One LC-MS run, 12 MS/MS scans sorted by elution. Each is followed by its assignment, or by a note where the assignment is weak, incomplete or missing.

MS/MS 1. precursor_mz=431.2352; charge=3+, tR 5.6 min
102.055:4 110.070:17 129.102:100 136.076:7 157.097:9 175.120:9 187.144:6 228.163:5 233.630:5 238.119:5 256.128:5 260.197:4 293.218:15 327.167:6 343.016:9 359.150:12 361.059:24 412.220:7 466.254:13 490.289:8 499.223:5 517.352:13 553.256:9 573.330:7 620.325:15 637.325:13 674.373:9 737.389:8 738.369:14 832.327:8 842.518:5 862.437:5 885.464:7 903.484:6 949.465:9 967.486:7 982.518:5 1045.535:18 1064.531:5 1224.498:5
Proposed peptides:
- VKPSAATM(+15.99)ETLK, probability 0.90
Mods: oxidation on M8
Formula: C55H98N14O19S
Precursor error: -1.2 ppm
Peak assignments:
Imm-E	102.055
y1-H2O+	129.102
y2+	260.197
y4+	490.289
y5-CH4SO+	573.330
y5+	637.325
y6-CH4SO+	674.373
y6+	738.369
y8-H2O+	862.437
y9-CH4SO+	903.484
y9-H2O+	949.465
y9+	967.486
y10+	1064.531

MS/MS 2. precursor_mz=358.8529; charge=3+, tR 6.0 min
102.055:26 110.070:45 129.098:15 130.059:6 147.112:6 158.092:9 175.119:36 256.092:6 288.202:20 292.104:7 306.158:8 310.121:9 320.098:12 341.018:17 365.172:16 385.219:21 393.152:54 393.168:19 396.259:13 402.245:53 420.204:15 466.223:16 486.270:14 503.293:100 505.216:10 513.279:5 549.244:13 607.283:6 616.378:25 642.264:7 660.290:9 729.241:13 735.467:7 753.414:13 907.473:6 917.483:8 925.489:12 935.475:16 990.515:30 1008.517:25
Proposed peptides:
- KGPLEENMR selected as M+1, probability 0.90
Mods: none
Formula: C44H76N14O15S
Peak assignments:
Imm-E	102.055
y1-NH3+	158.092
y1+	175.119
y2+	306.158
b4+	396.259
y3+	420.204
y4+	549.244

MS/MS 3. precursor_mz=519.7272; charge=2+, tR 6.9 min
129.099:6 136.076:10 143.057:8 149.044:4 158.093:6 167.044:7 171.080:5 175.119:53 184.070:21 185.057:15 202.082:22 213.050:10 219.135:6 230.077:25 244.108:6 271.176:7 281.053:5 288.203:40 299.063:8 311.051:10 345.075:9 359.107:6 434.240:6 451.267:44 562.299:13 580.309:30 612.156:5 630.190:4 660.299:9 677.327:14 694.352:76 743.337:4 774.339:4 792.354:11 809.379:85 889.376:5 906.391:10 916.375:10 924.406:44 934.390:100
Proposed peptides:
- NDDNEYLR, probability 0.99
Mods: none
Formula: C42H63N13O18
Precursor error: -1.5 ppm
Peak assignments:
Imm-Y	136.076
y1-NH3+	158.093
y1+	175.119
a2+	202.082
b2-NH3+	213.050
b2+	230.077
y2-NH3+	271.176
y2+	288.203
y3-NH3+	434.240
y3+	451.267
y4-H2O+	562.299
y4+	580.309
y5-NH3+	677.327
y5+	694.352
y6-NH3+	792.354
y6+	809.379
y7-H2O+	906.391
y7+	924.406

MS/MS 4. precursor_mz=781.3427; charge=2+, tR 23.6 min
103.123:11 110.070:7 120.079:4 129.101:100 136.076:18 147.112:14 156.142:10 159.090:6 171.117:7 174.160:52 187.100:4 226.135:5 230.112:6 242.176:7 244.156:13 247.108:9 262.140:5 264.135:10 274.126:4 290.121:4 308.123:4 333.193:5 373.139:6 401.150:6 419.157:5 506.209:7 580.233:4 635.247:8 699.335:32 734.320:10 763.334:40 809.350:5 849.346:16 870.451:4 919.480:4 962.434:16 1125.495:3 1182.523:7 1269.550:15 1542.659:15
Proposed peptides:
- QYSGYLDVEDEDK selected as M+1, probability 0.99
Mods: none
Formula: C67H97N15O28
Peak assignments:
y1-H2O+	129.101
Imm-Y	136.076
y1+	147.112
y2+	262.140
a2+	264.135
int. YSG	308.123
b4-NH3+	419.157
y4+	506.209
y5+	635.247
y6+	734.320
b7-H2O+	809.350
y7+	849.346
y8+	962.434
y9+	1125.495
y10+	1182.523
y11+	1269.550

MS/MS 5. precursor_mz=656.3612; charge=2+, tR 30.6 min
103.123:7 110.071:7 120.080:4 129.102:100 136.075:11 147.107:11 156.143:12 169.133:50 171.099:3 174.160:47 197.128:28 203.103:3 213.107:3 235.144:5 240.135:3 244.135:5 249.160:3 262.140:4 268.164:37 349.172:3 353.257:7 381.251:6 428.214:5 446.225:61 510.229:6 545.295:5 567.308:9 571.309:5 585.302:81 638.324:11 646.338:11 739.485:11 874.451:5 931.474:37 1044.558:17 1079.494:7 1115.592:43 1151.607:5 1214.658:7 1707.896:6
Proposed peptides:
- PVALGEVTVPSDK, probability 0.99
Mods: none
Formula: C58H98N14O20
Precursor error: -0.3 ppm
Peak assignments:
y1-H2O+	129.102
a2+	169.133
b2+	197.128
y2+	262.140
b3+	268.164
y3+	349.172
a4+	353.257
b4+	381.251
y4-H2O+	428.214
y4+	446.225
y5+	545.295
b6+	567.308
y6+	646.338
y8+	874.451
y9+	931.474
y10+	1044.558
y11+	1115.592
y12+	1214.658

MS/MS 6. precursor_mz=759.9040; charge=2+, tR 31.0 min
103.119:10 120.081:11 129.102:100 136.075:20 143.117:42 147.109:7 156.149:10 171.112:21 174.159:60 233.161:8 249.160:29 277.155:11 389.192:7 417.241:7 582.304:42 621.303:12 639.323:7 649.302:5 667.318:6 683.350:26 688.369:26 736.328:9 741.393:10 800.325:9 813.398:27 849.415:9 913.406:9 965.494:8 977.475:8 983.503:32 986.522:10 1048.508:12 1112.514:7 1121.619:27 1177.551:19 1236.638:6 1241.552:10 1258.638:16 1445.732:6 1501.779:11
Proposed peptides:
- FLSGQNENIIVER, probability 0.55
Peak assignments:
Imm-F	120.081
a2+	233.161
y11-NH3++	621.303
y8+	986.522
y11+	1258.638

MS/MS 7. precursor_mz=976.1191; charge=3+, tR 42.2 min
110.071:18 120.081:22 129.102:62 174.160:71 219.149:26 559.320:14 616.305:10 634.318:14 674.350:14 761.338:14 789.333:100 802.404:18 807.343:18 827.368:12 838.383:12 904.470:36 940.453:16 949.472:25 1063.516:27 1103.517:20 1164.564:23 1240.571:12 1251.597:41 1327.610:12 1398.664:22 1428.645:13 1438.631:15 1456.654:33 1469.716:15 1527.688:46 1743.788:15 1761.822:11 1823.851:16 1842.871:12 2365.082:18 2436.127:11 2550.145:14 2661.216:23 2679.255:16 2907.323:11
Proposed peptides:
- FVQDAHELYHSEAFSTNFQDLEAAR selected as M+1, probability 0.99
Mods: none
Formula: C130H185N35O43
Peak assignments:
Imm-H	110.071
Imm-F	120.081
a2+	219.149
y5+	559.320
y6+	674.350
y7+	802.404
b7+	827.368
b8+	940.453
y8+	949.472
y9+	1063.516
b9+	1103.517
y10+	1164.564
b10+	1240.571
y11+	1251.597
b11+	1327.610
y12+	1398.664
b12-H2O+	1438.631
b12+	1456.654
y13+	1469.716
b13+	1527.688
b15-H2O+	1743.788
y20+	2365.082
y21+	2436.127
y23-H2O+	2661.216

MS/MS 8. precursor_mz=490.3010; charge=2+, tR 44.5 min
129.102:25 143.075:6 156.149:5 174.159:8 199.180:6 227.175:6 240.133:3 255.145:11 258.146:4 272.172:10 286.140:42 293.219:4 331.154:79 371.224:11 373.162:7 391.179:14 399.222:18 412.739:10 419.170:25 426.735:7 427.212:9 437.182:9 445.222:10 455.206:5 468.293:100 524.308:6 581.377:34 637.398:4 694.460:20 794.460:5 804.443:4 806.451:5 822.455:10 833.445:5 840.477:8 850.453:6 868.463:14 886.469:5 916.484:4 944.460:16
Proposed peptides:
- GDLLIPVPR, probability 0.99
Mods: none
Formula: C45H78N12O12
Precursor error: +1.3 ppm
Peak assignments:
int. LL-CO	199.180
int. LL	227.175
y2-NH3+	255.145
a3+	258.146
y2+	272.172
b3+	286.140
b4+	399.222
y4+	468.293
y5+	581.377
y6+	694.460

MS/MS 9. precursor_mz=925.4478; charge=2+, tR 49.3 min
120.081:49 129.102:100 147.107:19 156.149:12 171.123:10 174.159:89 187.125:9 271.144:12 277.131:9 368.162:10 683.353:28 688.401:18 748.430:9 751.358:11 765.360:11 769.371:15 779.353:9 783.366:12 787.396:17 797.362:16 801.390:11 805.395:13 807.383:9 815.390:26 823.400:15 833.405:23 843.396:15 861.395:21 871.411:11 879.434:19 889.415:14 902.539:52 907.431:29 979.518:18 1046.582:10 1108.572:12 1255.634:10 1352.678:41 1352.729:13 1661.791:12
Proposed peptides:
- YGFEPFEYQGGSQVLK selected as M+1, probability 0.90
Mods: none
Formula: C87H121N19O26
Peak assignments:
Imm-F	120.081
y1-H2O+	129.102
b3+	368.162
y7+	688.401
y15++	843.396
y9+	979.518
y10+	1108.572
y11+	1255.634
y12+	1352.678

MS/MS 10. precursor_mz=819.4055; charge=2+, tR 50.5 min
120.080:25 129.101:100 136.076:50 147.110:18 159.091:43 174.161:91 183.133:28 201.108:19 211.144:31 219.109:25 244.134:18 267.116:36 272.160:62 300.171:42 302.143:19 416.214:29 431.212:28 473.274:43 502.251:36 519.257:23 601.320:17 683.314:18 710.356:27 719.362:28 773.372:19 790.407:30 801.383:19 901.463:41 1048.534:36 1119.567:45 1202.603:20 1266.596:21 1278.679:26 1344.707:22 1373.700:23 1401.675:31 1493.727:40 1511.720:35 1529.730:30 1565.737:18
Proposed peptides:
- EAAVM(+15.99)AFGSILDGPDK selected as M+1, probability 0.85
Mods: oxidation on M5
Formula: C71H113N17O25S
Peak assignments:
Imm-F	120.080
y1-H2O+	129.101
y1+	147.110
y4+	416.214
y9+	901.463
y10+	1048.534
y11+	1119.567
y12-CH4SO+	1202.603
y12+	1266.596

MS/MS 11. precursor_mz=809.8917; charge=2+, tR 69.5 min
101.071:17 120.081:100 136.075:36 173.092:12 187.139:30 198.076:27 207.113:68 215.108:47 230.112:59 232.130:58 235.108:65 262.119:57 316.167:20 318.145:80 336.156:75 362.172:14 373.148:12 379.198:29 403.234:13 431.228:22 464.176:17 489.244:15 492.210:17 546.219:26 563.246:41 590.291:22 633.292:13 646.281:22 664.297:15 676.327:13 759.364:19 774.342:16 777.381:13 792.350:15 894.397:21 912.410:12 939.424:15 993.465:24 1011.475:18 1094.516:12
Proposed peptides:
- AYTINSFN(+0.98)VTQFNV, probability 0.55
- AYTIN(+0.98)SFNVTQFNV, probability 0.35
The fragments leave the site open.
Peak assignments (first sequence):
Imm-Q	101.071
Imm-F	120.081
Imm-Y	136.075
a2+	207.113
int. TQ	230.112
y2+	232.130
b2+	235.108
int. FN	262.119
b3-H2O+	318.145
b3+	336.156
y3-NH3+	362.172
y3+	379.198
b4-H2O+	431.228
int. NSFN(+0.98)	464.176
y4-H2O+	489.244
y5-H2O+	590.291
b6-NH3+	633.292
b8-H2O+	894.397
b8+	912.410
b9-H2O+	993.465
b9+	1011.475
b10-H2O+	1094.516

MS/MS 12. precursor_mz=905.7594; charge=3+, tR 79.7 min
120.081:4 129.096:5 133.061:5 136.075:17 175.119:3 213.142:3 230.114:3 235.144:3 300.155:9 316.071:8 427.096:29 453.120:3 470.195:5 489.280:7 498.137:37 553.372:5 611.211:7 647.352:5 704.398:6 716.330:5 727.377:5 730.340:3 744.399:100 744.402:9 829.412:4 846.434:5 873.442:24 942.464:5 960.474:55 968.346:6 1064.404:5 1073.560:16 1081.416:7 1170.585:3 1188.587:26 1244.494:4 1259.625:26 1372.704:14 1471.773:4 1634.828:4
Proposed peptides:
- C(+47.98)M(+15.99)QALNDAGIYVIADLSEPSASINR, probability 0.85
Mods: trioxidation on C1 and oxidation on M2
Formula: C112H183N31O43S2
Precursor error: +1.3 ppm
Peak assignments:
Imm-Y	136.075
y1+	175.119
int. IAD	300.155
b3+	427.096
y4+	489.280
b4+	498.137
b5+	611.211
y6+	647.352
y7-NH3+	727.377
y7+	744.399
y8+	873.442
y9-H2O+	942.464
y9+	960.474
b9+	968.346
b10-NH3+	1064.404
y10+	1073.560
y11-H2O+	1170.585
y11+	1188.587
b11+	1244.494
y12+	1259.625
y13+	1372.704
y14+	1471.773
y15+	1634.828

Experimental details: Proteins were proteolysed with trypsin.